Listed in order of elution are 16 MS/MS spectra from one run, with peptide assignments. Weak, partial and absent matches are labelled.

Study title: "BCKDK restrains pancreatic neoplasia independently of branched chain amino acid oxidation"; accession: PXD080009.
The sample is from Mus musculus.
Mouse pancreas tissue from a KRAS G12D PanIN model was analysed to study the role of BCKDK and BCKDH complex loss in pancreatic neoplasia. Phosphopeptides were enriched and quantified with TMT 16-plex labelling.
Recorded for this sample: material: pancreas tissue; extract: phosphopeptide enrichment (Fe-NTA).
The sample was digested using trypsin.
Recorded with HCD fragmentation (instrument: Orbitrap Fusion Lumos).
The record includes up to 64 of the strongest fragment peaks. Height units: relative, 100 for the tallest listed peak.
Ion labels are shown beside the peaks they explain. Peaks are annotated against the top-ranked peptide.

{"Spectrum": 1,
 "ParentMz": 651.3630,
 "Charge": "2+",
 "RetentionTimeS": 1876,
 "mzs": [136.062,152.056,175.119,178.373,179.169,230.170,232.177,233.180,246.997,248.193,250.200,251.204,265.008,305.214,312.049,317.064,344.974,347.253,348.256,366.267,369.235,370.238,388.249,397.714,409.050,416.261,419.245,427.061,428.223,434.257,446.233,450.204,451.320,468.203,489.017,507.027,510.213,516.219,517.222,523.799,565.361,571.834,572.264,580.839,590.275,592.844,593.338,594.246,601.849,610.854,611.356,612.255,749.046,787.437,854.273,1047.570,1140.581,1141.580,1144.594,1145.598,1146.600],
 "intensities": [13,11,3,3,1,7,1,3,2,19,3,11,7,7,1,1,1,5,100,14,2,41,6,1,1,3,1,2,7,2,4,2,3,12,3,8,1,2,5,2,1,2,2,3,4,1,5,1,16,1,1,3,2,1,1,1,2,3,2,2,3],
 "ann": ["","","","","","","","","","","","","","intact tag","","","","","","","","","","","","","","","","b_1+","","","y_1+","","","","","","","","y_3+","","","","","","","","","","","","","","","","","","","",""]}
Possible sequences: {"[+304.2071]-ESSEGGK[+304.2071]": 0.90}
Modifications: a TMTpro tag on the N-terminus and a TMTpro tag on K7; Calculated monoisotopic mass: 1300.7120 Da; Explained intensity: 3%; Neutral mass: 1300.711 Da

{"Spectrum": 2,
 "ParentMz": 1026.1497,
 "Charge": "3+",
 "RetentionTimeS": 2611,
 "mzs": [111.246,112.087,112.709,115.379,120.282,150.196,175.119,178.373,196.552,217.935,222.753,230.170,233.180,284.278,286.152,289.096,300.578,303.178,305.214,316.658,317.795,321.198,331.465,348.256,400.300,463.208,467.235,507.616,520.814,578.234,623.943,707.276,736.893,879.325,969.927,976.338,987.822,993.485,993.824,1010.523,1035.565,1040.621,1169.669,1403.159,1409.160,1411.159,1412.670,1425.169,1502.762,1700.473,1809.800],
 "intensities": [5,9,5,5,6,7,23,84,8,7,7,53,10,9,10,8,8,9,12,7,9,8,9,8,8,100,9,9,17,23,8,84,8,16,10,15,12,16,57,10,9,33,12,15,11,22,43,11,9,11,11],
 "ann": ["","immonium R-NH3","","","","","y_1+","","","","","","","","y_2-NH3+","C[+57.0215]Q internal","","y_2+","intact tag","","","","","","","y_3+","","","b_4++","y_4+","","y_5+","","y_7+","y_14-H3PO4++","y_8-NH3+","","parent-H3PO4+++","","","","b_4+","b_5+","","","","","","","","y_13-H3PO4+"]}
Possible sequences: {"[+304.2071]-TK[+304.2071]SDES[+79.9663]GEEK[+304.2071]NGDEDC[+57.0215]QR": 0.90}
Modifications: a TMTpro tag on the N-terminus, a TMTpro tag on K2, phosphorylation on S6, a TMTpro tag on K10 and carbamidomethylation on C16; Calculated monoisotopic mass: 3075.4274 Da; Explained intensity: 45%; Neutral mass: 3075.427 Da

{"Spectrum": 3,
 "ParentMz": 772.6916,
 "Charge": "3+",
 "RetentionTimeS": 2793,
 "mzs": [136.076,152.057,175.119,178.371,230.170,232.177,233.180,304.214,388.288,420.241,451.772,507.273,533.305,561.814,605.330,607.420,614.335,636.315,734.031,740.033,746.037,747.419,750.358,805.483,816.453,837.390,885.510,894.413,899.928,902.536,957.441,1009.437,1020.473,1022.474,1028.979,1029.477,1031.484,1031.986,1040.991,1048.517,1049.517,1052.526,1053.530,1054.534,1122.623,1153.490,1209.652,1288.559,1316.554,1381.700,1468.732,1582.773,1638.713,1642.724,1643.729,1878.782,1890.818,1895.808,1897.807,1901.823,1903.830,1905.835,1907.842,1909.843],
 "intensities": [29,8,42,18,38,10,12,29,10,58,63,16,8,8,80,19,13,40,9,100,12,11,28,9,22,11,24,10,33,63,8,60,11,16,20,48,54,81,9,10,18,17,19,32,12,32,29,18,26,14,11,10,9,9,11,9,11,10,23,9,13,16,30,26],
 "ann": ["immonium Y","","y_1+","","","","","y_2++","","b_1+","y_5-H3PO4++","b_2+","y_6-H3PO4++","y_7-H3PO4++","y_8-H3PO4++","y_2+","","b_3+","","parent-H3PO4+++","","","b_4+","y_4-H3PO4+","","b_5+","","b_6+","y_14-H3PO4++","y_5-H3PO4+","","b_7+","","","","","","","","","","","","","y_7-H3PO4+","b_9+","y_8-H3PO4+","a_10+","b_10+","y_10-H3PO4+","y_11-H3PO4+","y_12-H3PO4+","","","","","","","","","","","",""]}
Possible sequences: {"[+304.2071]-DSENSGDSGYPS[+79.9663]EK[+304.2071]R": 0.99}
Modifications: a TMTpro tag on the N-terminus, phosphorylation on S12 and a TMTpro tag on K14; Calculated monoisotopic mass: 2315.0564 Da; Explained intensity: 55%; Neutral mass: 2315.053 Da

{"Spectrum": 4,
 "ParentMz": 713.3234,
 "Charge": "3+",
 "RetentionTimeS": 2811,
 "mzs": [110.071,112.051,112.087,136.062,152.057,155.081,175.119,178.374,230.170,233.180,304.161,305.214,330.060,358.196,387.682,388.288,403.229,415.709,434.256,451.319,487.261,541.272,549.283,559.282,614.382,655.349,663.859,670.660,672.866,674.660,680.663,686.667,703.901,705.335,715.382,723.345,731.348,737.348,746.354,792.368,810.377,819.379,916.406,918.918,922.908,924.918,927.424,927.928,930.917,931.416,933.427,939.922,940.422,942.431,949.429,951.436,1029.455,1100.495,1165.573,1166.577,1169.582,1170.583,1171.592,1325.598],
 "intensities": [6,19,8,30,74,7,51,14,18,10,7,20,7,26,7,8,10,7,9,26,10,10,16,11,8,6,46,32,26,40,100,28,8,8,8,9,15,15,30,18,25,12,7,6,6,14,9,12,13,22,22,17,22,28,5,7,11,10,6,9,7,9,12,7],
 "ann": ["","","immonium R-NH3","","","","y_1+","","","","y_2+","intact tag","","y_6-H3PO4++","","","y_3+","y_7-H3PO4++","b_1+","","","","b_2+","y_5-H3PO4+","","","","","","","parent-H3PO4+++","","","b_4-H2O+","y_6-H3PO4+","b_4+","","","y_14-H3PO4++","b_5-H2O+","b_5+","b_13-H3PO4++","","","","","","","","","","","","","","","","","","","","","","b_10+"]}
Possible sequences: {"[+304.2071]-EDSSSLASEDRSS[+79.9663]VER": 0.60, "[+304.2071]-EDSSSLASEDRS[+79.9663]SVER": 0.35}
Same sequence; the site is what is uncertain.
Neutral mass: 2136.948 Da

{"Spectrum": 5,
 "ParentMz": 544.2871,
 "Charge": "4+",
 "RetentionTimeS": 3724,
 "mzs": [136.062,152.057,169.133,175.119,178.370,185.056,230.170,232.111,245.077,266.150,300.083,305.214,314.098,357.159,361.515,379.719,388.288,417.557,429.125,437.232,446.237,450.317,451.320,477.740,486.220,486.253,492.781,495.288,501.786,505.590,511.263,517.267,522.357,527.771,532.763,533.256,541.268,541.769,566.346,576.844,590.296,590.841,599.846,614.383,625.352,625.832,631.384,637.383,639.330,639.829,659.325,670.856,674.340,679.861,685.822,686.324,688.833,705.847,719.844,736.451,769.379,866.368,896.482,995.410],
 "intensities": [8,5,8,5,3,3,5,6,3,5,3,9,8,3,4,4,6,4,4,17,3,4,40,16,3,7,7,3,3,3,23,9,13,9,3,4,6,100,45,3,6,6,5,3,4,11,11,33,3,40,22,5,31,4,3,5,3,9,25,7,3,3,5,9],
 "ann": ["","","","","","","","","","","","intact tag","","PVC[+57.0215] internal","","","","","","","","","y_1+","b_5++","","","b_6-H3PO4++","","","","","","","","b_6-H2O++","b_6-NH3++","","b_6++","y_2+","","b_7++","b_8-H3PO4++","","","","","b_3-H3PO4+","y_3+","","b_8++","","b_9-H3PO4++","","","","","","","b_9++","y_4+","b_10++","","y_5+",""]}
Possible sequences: {"[+304.2071]-TRS[+79.9663]PQQPVC[+57.0215]VADK[+304.2071]": 0.65, "[+304.2071]-T[+79.9663]RSPQQPVC[+57.0215]VADK[+304.2071]": 0.35}
Same sequence; the site is what is uncertain.
Neutral mass: 2173.119 Da

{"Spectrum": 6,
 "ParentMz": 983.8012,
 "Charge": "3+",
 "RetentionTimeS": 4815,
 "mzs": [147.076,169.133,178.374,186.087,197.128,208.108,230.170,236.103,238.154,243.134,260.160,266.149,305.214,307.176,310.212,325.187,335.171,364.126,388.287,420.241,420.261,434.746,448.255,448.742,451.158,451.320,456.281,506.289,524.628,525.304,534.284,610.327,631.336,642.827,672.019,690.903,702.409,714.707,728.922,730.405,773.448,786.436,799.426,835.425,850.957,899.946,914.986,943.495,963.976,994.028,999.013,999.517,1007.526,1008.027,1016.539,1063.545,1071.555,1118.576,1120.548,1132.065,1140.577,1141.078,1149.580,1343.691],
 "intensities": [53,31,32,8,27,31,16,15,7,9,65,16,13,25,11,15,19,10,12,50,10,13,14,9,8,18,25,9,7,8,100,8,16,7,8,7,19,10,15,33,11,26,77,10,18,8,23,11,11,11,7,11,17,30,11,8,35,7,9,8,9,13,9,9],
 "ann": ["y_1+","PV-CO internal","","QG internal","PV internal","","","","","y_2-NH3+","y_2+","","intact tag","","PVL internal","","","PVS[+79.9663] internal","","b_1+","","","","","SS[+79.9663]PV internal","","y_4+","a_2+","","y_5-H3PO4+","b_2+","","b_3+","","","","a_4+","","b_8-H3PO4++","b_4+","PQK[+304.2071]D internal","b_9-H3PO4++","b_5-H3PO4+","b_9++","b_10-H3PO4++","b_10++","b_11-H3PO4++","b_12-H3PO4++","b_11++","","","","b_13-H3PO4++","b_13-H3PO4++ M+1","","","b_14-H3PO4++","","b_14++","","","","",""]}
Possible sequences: {"[+304.2071]-DNPVS[+79.9663]PQK[+304.2071]DEQGQQSS[+79.9663]PVLQ": 0.90, "[+304.2071]-DNPVS[+79.9663]PQK[+304.2071]DEQGQQS[+79.9663]SPVLQ": 0.05}
Same sequence; the site is what is uncertain.
Modifications: a TMTpro tag on the N-terminus, phosphorylation on S5, a TMTpro tag on K8 and phosphorylation on S16; Calculated monoisotopic mass: 2948.3815 Da; Explained intensity: 66%; Neutral mass: 2948.382 Da

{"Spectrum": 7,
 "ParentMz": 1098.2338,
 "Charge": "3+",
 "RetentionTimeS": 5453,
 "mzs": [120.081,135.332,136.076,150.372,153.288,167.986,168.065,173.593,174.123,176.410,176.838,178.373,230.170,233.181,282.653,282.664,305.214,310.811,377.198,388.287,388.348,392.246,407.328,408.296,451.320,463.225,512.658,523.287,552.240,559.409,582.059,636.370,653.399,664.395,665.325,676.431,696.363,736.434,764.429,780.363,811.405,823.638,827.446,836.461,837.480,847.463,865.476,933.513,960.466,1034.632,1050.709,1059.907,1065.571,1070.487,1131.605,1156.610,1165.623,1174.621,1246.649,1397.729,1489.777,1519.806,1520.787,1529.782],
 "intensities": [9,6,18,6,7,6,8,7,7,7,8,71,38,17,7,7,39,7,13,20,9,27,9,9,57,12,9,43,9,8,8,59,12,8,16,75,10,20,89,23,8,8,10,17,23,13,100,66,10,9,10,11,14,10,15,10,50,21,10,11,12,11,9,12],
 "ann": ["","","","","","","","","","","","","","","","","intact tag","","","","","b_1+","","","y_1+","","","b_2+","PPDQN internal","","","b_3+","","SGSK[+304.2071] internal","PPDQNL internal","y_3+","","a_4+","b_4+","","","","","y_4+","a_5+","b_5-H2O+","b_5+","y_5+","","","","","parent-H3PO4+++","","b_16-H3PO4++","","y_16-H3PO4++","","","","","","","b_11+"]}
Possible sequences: {"[+304.2071]-SMLQTPPDQNLSGSK[+304.2071]S[+79.9663]PC[+57.0215]PQK[+304.2071]": 0.80, "[+304.2071]-SMLQTPPDQNLSGS[+79.9663]K[+304.2071]SPC[+57.0215]PQK[+304.2071]": 0.10, "[+304.2071]-SMLQTPPDQNLS[+79.9663]GSK[+304.2071]SPC[+57.0215]PQK[+304.2071]": 0.05}
Same sequence; the site is what is uncertain.
Neutral mass: 3291.680 Da

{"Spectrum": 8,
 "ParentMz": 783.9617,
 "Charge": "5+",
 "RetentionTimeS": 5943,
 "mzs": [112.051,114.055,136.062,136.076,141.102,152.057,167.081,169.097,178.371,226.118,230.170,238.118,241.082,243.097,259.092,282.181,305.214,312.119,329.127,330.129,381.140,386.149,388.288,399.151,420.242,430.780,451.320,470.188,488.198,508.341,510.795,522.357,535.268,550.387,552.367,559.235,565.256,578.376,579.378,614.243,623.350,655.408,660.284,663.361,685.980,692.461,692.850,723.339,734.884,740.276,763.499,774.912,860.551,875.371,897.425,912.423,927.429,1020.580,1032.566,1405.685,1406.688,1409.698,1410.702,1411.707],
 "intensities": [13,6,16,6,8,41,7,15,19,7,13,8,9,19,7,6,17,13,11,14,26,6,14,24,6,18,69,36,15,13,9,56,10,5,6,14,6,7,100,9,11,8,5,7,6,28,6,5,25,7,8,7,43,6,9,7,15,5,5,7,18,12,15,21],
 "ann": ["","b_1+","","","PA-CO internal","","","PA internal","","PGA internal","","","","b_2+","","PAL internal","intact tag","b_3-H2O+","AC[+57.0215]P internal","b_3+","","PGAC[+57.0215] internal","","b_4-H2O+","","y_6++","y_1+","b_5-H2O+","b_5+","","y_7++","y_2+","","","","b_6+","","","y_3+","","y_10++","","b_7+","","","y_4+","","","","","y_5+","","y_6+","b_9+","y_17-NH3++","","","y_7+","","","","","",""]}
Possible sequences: {"[+42.0106]-AESSAATQSPSVSSSSSGAEPSALGGGGGS[+79.9663]PGAC[+57.0215]PALGAK[+304.2071]": 0.20, "[+42.0106]-AESSAATQSPS[+79.9663]VSSSSSGAEPSALGGGGGSPGAC[+57.0215]PALGAK[+304.2071]": 0.15, "[+42.0106]-AESSAATQS[+79.9663]PSVSSSSSGAEPSALGGGGGSPGAC[+57.0215]PALGAK[+304.2071]": 0.15, "[+42.0106]-AESSAATQSPSVS[+79.9663]SSSSGAEPSALGGGGGSPGAC[+57.0215]PALGAK[+304.2071]": 0.10, "anything else": 0.40}
Same sequence; the site is what is uncertain.
Neutral mass: 3914.772 Da

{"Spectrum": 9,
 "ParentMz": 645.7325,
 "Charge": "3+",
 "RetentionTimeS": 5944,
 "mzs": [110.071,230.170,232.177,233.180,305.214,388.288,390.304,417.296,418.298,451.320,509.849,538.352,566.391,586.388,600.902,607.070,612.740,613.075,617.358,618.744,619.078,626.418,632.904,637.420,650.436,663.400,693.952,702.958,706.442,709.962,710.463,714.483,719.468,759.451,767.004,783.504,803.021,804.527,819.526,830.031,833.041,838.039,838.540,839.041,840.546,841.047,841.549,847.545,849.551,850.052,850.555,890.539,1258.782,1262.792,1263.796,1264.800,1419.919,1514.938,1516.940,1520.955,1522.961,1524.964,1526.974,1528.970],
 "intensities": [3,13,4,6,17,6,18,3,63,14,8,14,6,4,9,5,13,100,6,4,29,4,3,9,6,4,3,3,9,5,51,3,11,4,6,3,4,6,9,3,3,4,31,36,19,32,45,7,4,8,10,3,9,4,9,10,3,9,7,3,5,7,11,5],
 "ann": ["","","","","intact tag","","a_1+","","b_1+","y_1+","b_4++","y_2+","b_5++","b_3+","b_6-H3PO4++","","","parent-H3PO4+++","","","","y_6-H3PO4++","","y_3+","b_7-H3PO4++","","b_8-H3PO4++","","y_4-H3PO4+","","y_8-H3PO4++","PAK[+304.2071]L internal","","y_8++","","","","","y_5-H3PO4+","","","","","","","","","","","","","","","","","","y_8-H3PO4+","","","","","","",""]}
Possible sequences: {"[+304.2071]-LPAK[+304.2071]LS[+79.9663]VSK[+304.2071]": 0.99}
Modifications: a TMTpro tag on the N-terminus, a TMTpro tag on K4, phosphorylation on S6 and a TMTpro tag on K9; Calculated monoisotopic mass: 1934.1787 Da; Explained intensity: 46%; Neutral mass: 1934.176 Da

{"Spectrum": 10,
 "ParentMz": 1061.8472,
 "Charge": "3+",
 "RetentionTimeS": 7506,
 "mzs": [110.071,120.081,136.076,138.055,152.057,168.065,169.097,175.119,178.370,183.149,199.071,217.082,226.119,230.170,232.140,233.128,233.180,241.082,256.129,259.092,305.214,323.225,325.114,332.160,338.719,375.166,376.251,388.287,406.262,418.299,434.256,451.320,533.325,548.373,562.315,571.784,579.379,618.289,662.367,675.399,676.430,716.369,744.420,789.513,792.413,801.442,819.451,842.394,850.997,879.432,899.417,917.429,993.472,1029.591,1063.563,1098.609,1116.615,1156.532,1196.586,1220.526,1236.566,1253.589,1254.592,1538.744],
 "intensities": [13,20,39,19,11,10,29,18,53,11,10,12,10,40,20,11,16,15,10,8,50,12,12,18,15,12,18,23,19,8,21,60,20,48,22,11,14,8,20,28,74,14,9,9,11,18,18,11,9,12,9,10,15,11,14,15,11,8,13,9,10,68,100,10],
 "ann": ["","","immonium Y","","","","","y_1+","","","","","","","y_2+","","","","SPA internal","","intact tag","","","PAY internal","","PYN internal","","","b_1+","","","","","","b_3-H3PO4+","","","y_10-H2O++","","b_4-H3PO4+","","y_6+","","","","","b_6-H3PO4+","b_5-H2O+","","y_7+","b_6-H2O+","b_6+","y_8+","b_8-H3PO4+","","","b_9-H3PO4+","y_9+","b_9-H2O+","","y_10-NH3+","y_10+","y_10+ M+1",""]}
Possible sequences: {"[+304.2071]-TSS[+79.9663]ISGPLSPAYTGQVPYNYNQLEGR": 0.55, "[+304.2071]-TS[+79.9663]SISGPLSPAYTGQVPYNYNQLEGR": 0.40}
Same sequence; the site is what is uncertain.
Neutral mass: 3182.520 Da

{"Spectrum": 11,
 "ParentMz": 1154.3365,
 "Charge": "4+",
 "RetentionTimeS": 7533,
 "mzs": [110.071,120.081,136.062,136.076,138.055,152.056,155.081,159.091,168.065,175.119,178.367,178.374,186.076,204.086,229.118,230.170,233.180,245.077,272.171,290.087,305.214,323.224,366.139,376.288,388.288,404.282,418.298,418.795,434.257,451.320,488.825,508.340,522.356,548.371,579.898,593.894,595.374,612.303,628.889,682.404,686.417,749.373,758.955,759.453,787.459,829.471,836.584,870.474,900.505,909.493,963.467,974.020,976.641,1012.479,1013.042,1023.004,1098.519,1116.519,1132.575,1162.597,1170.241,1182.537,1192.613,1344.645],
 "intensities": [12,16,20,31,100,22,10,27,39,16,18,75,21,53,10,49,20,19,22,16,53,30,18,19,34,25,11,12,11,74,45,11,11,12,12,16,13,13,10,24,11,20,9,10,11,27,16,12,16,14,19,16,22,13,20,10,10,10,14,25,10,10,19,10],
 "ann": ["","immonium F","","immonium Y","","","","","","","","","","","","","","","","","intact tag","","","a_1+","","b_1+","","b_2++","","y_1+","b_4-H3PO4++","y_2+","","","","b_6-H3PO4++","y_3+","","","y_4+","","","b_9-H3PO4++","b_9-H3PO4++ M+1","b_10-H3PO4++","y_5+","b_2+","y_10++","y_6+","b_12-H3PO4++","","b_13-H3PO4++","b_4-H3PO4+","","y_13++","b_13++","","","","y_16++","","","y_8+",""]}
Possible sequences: {"[+304.2071]-VK[+304.2071]AS[+79.9663]PITNDGEDEFVPSDGLDK[+304.2071]DEYAFSSGK[+304.2071]": 0.99}
Modifications: a TMTpro tag on the N-terminus, a TMTpro tag on K2, phosphorylation on S4, a TMTpro tag on K22 and a TMTpro tag on K31; Calculated monoisotopic mass: 4613.3208 Da; Explained intensity: 40%; Neutral mass: 4613.317 Da

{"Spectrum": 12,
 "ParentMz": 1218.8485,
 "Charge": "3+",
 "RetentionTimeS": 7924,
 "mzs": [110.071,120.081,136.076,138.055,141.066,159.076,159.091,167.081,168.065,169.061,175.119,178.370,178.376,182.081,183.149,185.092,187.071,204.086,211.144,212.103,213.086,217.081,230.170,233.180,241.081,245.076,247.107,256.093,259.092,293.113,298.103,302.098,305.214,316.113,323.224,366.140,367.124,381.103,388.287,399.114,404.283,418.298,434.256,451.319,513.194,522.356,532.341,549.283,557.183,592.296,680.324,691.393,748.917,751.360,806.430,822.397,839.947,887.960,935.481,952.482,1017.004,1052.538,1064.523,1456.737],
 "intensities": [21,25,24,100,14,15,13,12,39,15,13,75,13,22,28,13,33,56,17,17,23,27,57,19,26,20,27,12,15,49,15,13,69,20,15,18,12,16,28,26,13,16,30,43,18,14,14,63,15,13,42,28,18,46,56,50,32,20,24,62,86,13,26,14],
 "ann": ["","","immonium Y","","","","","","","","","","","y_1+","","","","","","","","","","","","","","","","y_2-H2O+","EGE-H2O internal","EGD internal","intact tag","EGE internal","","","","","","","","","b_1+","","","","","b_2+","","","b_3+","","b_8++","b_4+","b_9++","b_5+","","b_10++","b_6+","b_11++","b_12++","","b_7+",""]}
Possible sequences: {"[+304.2071]-EDMAALEK[+304.2071]DYEEVGADS[+79.9663]AEGDDEGEEY": 0.95, "[+304.2071]-EDMAALEK[+304.2071]DYEEVGADSAEGDDEGEEY[+79.9663]": 0.05}
Same sequence; the site is what is uncertain.
Modifications: a TMTpro tag on the N-terminus, a TMTpro tag on K8 and phosphorylation on S17; Calculated monoisotopic mass: 3653.5261 Da; Explained intensity: 40%; Neutral mass: 3653.524 Da

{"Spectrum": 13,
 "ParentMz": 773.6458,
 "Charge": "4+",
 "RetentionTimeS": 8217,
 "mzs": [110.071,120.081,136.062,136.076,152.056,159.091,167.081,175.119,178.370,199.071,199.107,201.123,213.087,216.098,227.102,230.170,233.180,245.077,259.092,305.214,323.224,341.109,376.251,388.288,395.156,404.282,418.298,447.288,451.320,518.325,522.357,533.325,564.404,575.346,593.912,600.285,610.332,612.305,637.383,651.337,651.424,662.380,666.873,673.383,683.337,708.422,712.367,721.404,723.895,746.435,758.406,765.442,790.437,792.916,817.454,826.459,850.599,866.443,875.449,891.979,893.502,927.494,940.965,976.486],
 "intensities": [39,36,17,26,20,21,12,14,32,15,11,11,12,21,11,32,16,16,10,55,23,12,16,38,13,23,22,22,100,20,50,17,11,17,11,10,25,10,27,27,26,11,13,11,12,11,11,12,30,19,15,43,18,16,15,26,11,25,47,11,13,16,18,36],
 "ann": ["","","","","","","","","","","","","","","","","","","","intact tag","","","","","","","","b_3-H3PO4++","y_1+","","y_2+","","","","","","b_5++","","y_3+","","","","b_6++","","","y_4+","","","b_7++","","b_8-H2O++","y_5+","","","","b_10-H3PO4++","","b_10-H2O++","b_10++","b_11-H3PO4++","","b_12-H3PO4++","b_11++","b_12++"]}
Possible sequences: {"[+304.2071]-K[+304.2071]SS[+79.9663]LDLNSSEMAIMMGADAK[+304.2071]": 0.65, "[+304.2071]-K[+304.2071]S[+79.9663]SLDLNSSEMAIMMGADAK[+304.2071]": 0.35}
Same sequence; the site is what is uncertain.
Neutral mass: 3090.554 Da

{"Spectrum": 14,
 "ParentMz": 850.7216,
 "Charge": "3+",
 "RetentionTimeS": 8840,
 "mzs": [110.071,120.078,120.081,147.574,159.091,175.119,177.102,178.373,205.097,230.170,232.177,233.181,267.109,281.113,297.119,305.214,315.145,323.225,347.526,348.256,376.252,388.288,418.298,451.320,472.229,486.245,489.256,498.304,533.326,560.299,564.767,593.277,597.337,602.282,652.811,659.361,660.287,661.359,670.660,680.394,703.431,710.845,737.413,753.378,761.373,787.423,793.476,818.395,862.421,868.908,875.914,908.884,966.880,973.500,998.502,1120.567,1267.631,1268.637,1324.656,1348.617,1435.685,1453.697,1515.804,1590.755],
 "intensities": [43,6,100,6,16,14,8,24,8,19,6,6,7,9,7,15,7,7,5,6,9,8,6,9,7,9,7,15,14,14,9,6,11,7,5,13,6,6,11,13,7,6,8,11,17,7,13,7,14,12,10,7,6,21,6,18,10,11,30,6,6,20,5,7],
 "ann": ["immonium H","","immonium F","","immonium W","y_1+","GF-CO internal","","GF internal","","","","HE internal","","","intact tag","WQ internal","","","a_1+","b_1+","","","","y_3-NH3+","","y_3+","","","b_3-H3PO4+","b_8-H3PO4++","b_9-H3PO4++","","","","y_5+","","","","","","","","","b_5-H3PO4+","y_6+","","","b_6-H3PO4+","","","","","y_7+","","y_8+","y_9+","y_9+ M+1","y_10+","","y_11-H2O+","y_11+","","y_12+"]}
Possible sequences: {"[+304.2071]-AS[+79.9663]DSNTHEGFFWQGLWQR": 0.80, "[+304.2071]-ASDS[+79.9663]NTHEGFFWQGLWQR": 0.15}
Same sequence; the site is what is uncertain.
Neutral mass: 2549.143 Da

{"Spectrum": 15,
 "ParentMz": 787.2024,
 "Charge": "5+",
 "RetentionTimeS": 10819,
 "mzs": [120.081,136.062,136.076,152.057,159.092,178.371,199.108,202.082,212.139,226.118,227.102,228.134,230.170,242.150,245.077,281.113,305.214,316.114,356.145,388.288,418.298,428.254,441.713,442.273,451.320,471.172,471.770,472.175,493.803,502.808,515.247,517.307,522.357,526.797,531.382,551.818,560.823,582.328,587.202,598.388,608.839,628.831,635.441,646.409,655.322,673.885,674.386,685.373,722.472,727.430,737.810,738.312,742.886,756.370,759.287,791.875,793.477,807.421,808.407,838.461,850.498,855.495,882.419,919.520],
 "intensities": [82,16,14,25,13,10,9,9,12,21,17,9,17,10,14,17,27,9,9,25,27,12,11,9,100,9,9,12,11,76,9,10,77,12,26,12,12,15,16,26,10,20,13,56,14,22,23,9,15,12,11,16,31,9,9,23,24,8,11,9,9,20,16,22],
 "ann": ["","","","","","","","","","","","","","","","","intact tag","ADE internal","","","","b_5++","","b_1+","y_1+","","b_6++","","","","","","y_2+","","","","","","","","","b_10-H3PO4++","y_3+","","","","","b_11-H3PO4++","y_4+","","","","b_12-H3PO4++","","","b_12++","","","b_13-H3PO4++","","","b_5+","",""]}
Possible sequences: {"[+304.2071]-HLSNVSSTGS[+79.9663]IDMVDSPQLATLADEVSASLAK[+304.2071]": 0.35, "[+304.2071]-HLSNVSS[+79.9663]TGSIDMVDSPQLATLADEVSASLAK[+304.2071]": 0.30, "[+304.2071]-HLSNVSST[+79.9663]GSIDMVDSPQLATLADEVSASLAK[+304.2071]": 0.15, "anything else": 0.20}
Same sequence; the site is what is uncertain.
Neutral mass: 3930.976 Da

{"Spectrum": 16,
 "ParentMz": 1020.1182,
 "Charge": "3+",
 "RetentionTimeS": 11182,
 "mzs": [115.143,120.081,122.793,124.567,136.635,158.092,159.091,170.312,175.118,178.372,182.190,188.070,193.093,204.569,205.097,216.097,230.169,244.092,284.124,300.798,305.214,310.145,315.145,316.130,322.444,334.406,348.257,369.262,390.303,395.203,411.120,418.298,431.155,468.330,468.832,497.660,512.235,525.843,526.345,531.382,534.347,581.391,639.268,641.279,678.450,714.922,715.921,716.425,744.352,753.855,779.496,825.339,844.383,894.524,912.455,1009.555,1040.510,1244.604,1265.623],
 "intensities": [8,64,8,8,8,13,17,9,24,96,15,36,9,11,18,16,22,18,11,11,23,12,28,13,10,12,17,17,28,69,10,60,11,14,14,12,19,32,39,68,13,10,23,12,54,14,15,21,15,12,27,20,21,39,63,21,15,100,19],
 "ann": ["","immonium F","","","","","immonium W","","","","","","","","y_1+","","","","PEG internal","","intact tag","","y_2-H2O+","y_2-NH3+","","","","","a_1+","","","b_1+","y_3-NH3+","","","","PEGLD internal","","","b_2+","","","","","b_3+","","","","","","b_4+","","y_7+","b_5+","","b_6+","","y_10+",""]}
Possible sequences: {"[+304.2071]-LLFTDDS[+79.9663]DS[+79.9663]ENLPFRPEGLDQW": 0.90}
Modifications: a TMTpro tag on the N-terminus, phosphorylation on S7 and phosphorylation on S9; Calculated monoisotopic mass: 3057.3371 Da; Explained intensity: 43%; Neutral mass: 3057.333 Da